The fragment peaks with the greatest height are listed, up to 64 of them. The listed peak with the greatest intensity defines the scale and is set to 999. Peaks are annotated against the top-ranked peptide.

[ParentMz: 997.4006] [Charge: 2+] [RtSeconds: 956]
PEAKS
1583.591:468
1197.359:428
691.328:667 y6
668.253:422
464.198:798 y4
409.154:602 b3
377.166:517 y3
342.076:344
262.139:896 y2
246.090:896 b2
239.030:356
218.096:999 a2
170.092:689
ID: NMYENNGDNNHNISDDK
Confidence: 90%
Matched intensity: 67%
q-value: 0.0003
Observed mass: 1992.787 Da

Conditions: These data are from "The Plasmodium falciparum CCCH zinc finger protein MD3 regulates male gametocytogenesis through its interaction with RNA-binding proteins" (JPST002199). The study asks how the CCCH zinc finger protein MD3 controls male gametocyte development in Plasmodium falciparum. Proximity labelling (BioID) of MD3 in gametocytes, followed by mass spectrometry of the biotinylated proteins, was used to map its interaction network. Conditions of this sample: organism: Plasmodium falciparum. The digest was prepared with trypsin. Peptide fragmentation: HCD.